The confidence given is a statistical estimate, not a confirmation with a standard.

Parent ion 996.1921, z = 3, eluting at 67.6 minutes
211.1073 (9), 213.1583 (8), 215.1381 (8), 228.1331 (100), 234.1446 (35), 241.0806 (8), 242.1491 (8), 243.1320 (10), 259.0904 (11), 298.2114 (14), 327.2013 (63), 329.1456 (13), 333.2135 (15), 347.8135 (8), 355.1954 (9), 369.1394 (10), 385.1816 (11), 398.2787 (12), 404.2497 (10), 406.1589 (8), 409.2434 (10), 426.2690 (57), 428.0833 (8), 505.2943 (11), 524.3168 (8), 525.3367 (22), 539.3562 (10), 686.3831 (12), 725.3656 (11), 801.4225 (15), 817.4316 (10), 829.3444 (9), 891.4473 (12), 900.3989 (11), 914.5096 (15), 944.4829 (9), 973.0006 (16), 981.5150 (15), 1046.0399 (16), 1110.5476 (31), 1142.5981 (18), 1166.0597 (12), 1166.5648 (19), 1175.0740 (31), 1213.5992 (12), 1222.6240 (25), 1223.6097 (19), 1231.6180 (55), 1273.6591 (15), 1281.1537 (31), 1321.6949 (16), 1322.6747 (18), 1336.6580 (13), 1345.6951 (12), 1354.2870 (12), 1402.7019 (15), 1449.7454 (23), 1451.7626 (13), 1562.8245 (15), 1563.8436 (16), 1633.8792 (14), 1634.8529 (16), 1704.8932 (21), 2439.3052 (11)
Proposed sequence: VVVQVLEEEQEAALQVTRPTMMTAVSK - almost certain
Chemical formula: C128H220N34O43S2 | Monoisotopic mass: 2985.5515 Da | Error: +1.0 ppm | Share of listed intensity explained: 68% | Backbone bonds with an ion: 17 of 26 | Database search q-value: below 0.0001
Labelled peaks:
  213.1583 int VL
  215.1381 int LE-CO
  228.1331 int VQ
  234.1446 y2
  241.0806 int EE-H2O
  242.1491 int LQ
  243.1320 int LE
  259.0904 int EE
  298.2114 b3
  327.2013 int VVQ
  329.1456 int QEA
  333.2135 y3
  404.2497 y4
  409.2434 b4-NH3
  426.2690 b4
  505.2943 y5
  525.3367 b5
  817.4316 y15 2+
  973.0006 y18-NH3 2+
  981.5150 y18 2+
  1046.0399 y19 2+
  1110.5476 y20 2+
  1166.0597 y21-H2O 2+
  1166.5648 y21-NH3 2+
  1175.0740 y21 2+
  1222.6240 y11
  1231.6180 y22 2+
  1281.1537 y23 2+
  1321.6949 y12
  1336.6580 b12-NH3
  1449.7454 y13
  1562.8245 y14
  1633.8792 y15
  1704.8932 y16

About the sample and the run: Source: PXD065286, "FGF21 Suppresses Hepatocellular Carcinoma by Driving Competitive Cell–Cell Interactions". The sample analysed here came from Canis lupus familiaris. Conditions of this sample: strain: MDCK; material: cells; genotype: FLAG-tagged ASK1 stable expression with tetracycline-inducible Scrib shRNA; extract: biotin switch, anti-FLAG immunoprecipitation of ASK1, trypsin digest. The proteins had been digested by trypsin. Recorded on Q Exactive.